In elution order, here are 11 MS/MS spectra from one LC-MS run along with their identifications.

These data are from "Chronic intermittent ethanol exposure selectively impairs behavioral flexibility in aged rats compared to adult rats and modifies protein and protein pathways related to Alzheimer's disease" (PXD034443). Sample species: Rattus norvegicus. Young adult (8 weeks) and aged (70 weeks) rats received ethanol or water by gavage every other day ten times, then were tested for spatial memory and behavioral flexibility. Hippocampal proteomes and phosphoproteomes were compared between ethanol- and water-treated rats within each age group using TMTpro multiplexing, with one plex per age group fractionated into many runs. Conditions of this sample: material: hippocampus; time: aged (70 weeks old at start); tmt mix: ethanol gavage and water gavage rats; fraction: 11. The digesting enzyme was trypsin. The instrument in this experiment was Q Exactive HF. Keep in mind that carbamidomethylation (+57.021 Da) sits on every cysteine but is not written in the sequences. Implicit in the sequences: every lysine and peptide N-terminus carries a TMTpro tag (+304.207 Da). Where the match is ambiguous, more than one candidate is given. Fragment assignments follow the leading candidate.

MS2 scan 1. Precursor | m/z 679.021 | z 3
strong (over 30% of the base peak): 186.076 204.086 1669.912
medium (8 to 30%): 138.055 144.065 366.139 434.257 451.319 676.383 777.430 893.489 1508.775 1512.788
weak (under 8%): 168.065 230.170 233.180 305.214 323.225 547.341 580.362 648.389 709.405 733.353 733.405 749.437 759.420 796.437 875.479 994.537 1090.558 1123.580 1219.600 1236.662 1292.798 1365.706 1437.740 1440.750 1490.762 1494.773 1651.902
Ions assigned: 451.319 = y1; 580.362 = y2; 709.405 = y3; 796.437 = y4; 893.489 = y5; 994.537 = y6; 1123.580 = y7; 1236.662 = y8; 434.257 = b1; 547.341 = b2; 676.383 = b3; 777.430 = b4; 1090.558 = b7; 1219.600 = b8; 875.479 = y5-H2O; 759.420 = b4-H2O; 648.389 = a3; 749.437 = a4; 138.055 = oxonium HexNAc fragment; 144.065 = oxonium HexNAc fragment; 168.065 = oxonium HexNAc-2H2O; 186.076 = oxonium HexNAc-H2O; 204.086 = oxonium HexNAc; 366.139 = oxonium HexHexNAc; 1669.912 = Y0; 305.214 = tag ion
Leading candidate: ELETPSEEK and O-linked sugar of composition HexNAc1Hex1 (+365.132 Da), position not fixed by the fragments (90%)

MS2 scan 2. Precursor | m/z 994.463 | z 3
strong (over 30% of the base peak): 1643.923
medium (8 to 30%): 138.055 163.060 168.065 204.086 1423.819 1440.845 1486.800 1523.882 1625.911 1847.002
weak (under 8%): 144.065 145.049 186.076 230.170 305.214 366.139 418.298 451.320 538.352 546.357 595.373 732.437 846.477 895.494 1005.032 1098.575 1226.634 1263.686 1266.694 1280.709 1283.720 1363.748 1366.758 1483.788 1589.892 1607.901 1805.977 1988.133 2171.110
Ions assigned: 451.320 = y1; 538.352 = y2; 595.373 = y3; 895.494 = y5; 418.298 = b1; 546.357 = b2; 732.437 = b3; 846.477 = b4; 138.055 = oxonium HexNAc fragment; 144.065 = oxonium HexNAc fragment; 168.065 = oxonium HexNAc-2H2O; 186.076 = oxonium HexNAc-H2O; 204.086 = oxonium HexNAc; 366.139 = oxonium HexHexNAc; 1005.032 = Y3++; 1440.845 = Y0; 1643.923 = Y1; 1847.002 = Y2; 2171.110 = Y4; 305.214 = tag ion
Leading candidate: LQWNGSK with an N-glycan of about 1541 Da, composition not settled (90%)

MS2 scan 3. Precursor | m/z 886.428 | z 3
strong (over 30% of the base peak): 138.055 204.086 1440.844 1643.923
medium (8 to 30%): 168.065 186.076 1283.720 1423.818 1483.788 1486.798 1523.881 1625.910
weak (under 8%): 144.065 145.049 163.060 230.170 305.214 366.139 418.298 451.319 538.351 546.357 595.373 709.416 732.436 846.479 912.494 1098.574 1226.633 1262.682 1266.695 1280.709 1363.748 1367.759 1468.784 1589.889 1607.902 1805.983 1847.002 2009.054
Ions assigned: 451.319 = y1; 538.351 = y2; 595.373 = y3; 709.416 = y4; 418.298 = b1; 546.357 = b2; 732.436 = b3; 846.479 = b4; 138.055 = oxonium HexNAc fragment; 144.065 = oxonium HexNAc fragment; 168.065 = oxonium HexNAc-2H2O; 186.076 = oxonium HexNAc-H2O; 204.086 = oxonium HexNAc; 366.139 = oxonium HexHexNAc; 1440.844 = Y0; 1643.923 = Y1; 1847.002 = Y2; 2009.054 = Y3; 305.214 = tag ion
Leading candidate: LQWNGSK, glycosylated (about 1216 Da of glycan, composition uncertain) (90%)

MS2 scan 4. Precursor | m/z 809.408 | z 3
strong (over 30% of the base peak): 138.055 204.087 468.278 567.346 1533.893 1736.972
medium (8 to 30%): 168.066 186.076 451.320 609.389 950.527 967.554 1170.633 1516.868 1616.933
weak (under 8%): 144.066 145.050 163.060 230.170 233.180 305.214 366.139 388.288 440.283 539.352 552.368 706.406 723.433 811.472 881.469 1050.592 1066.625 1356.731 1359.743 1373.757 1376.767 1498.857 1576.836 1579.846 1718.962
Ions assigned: 451.320 = y1; 552.368 = y2; 609.389 = y3; 723.433 = y4; 967.554 = y6; 1066.625 = y7; 468.278 = b1; 567.346 = b2; 811.472 = b4; 706.406 = y4-NH3; 950.527 = y6-NH3; 440.283 = a1; 539.352 = a2; 138.055 = oxonium HexNAc fragment; 144.066 = oxonium HexNAc fragment; 168.066 = oxonium HexNAc-2H2O; 186.076 = oxonium HexNAc-H2O; 204.087 = oxonium HexNAc; 366.139 = oxonium HexHexNAc; 1533.893 = Y0; 1736.972 = Y1; 305.214 = tag ion
Leading candidate: YVPFN[+892.3172]GTK (90%)
Molecular formula: C94[13C]14H170N14[15N]4O43
Share of listed intensity explained: 82%
Organism: Rattus norvegicus

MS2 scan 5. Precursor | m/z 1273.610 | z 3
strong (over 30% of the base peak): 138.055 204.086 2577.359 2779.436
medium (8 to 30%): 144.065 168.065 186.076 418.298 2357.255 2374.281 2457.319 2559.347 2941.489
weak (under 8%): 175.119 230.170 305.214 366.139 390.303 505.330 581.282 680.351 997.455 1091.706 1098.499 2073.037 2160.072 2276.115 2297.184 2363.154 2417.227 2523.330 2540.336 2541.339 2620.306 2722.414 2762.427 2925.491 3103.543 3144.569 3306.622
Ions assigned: 175.119 = y1; 581.282 = y4; 680.351 = y5; 997.455 = y8; 1098.499 = y9; 418.298 = b1; 505.330 = b2; 1091.706 = b5; 390.303 = a1; 138.055 = oxonium HexNAc fragment; 144.065 = oxonium HexNAc fragment; 168.065 = oxonium HexNAc-2H2O; 186.076 = oxonium HexNAc-H2O; 204.086 = oxonium HexNAc; 366.139 = oxonium HexHexNAc; 2374.281 = Y0; 2577.359 = Y1; 305.214 = tag ion
Leading candidate: ISPGKNATGMEVGWYR with an N-glycan of about 1445 Da, composition not settled (90%)

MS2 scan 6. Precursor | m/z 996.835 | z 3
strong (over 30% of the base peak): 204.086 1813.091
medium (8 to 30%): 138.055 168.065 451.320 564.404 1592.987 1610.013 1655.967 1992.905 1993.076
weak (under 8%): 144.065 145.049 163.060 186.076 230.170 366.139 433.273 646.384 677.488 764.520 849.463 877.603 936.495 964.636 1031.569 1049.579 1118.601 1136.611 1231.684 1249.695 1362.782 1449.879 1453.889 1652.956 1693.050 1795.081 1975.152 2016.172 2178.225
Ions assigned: 451.320 = y1; 564.404 = y2; 677.488 = y3; 764.520 = y4; 877.603 = y5; 964.636 = y6; 433.273 = b1; 646.384 = b3; 138.055 = oxonium HexNAc fragment; 144.065 = oxonium HexNAc fragment; 168.065 = oxonium HexNAc-2H2O; 186.076 = oxonium HexNAc-H2O; 204.086 = oxonium HexNAc; 366.139 = oxonium HexHexNAc; 1610.013 = Y0; 1813.091 = Y1; 2016.172 = Y2; 2178.225 = Y3
Leading candidate: QN[+1378.4757]VSLSILK (90%)
Molecular formula: C112[13C]14H216N16[15N]4O60
Share of listed intensity explained: 70%
Organism: Rattus norvegicus

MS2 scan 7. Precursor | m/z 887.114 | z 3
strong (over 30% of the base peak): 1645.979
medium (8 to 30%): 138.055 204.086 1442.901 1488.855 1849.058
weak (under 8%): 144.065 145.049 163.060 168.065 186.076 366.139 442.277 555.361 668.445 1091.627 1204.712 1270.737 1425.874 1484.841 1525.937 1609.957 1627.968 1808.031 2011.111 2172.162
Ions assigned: 442.277 = y4; 555.361 = y5; 668.445 = y6; 138.055 = oxonium HexNAc fragment; 144.065 = oxonium HexNAc fragment; 168.065 = oxonium HexNAc-2H2O; 186.076 = oxonium HexNAc-H2O; 204.086 = oxonium HexNAc; 366.139 = oxonium HexHexNAc; 1442.901 = Y0; 1645.979 = Y1; 1849.058 = Y2; 2011.111 = Y3
Leading candidate: AN[+1216.4229]ATLLLGPLR (90%)
Molecular formula: C105[13C]7H192N18[15N]2O52
Share of listed intensity explained: 79%
Organism: Rattus norvegicus

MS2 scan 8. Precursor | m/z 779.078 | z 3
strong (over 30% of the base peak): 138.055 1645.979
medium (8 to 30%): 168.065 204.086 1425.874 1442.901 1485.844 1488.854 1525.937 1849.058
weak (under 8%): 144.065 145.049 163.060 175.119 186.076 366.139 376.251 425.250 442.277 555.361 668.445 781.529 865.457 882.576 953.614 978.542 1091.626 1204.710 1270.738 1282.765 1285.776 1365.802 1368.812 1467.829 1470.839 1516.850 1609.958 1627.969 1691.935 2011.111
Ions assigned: 175.119 = y1; 442.277 = y4; 555.361 = y5; 668.445 = y6; 781.529 = y7; 882.576 = y8; 953.614 = y9; 376.251 = b1; 425.250 = y4-NH3; 138.055 = oxonium HexNAc fragment; 144.065 = oxonium HexNAc fragment; 168.065 = oxonium HexNAc-2H2O; 186.076 = oxonium HexNAc-H2O; 204.086 = oxonium HexNAc; 366.139 = oxonium HexHexNAc; 1442.901 = Y0; 1645.979 = Y1; 1849.058 = Y2; 2011.111 = Y3
Leading candidate: AN[+892.3172]ATLLLGPLR (90%)
Molecular formula: C93[13C]7H172N18[15N]2O42
Share of listed intensity explained: 72%
Organism: Rattus norvegicus

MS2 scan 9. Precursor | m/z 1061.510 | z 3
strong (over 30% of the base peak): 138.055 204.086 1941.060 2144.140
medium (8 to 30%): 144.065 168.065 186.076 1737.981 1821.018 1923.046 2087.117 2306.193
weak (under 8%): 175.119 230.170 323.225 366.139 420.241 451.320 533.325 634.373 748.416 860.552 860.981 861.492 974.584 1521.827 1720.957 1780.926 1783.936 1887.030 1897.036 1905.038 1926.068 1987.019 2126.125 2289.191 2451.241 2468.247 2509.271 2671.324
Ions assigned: 175.119 = y1; 420.241 = b1; 533.325 = b2; 634.373 = b3; 748.416 = b4; 861.492 = b5; 974.584 = b6; 138.055 = oxonium HexNAc fragment; 144.065 = oxonium HexNAc fragment; 168.065 = oxonium HexNAc-2H2O; 186.076 = oxonium HexNAc-H2O; 204.086 = oxonium HexNAc; 366.139 = oxonium HexHexNAc; 1737.981 = Y0; 1941.060 = Y1; 2087.117 = Y1+Fuc; 2144.140 = Y2; 2306.193 = Y3; 2468.247 = Y4
Leading candidate: DITNLIN[+1444.5339]NTFIR (90%)
Molecular formula: C127[13C]7H221N23[15N]2O62
Share of listed intensity explained: 85%
Organism: Rattus norvegicus

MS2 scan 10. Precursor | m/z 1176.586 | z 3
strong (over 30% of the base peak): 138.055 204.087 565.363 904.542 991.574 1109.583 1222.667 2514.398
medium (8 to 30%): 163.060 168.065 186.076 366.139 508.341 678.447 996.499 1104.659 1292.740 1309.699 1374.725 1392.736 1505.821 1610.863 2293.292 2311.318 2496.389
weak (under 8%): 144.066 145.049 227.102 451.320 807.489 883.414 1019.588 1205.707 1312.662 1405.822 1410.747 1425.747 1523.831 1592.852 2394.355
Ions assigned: 451.320 = y1; 508.341 = y2; 565.363 = y3; 678.447 = y4; 807.489 = y5; 904.542 = y6; 991.574 = y7; 1104.659 = y8; 1205.707 = y9; 1292.740 = y10; 1405.822 = y11; 1019.588 = b6; 138.055 = oxonium HexNAc fragment; 144.066 = oxonium HexNAc fragment; 168.065 = oxonium HexNAc-2H2O; 186.076 = oxonium HexNAc-H2O; 204.087 = oxonium HexNAc; 366.139 = oxonium HexHexNAc; 2311.318 = Y0; 2514.398 = Y1; 227.102 = int. PE
Leading candidate: N[+1216.4229]CTLLLSTLSPELGGK (90%)
Molecular formula: C135[13C]14H253N23[15N]4O66S
Share of listed intensity explained: 71%
Organism: Rattus norvegicus

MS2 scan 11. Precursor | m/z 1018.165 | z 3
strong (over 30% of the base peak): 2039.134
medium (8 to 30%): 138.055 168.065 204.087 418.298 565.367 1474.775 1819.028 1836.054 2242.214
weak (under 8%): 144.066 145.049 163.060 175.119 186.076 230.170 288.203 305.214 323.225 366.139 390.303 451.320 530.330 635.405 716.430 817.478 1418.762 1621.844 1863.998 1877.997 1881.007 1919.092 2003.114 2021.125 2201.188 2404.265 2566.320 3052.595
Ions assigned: 175.119 = y1; 288.203 = y2; 530.330 = y4; 716.430 = y6; 817.478 = y7; 1418.762 = y13; 418.298 = b1; 565.367 = b2; 390.303 = a1; 138.055 = oxonium HexNAc fragment; 144.066 = oxonium HexNAc fragment; 168.065 = oxonium HexNAc-2H2O; 186.076 = oxonium HexNAc-H2O; 204.087 = oxonium HexNAc; 366.139 = oxonium HexHexNAc; 1836.054 = Y0; 2039.134 = Y1; 2242.214 = Y2; 2404.265 = Y3; 2566.320 = Y4; 305.214 = tag ion
Leading candidate: IFPSGN[+1216.4229]VTSVLELR (90%)
Molecular formula: C123[13C]7H215N21[15N]2O59
Share of listed intensity explained: 76%
Organism: Rattus norvegicus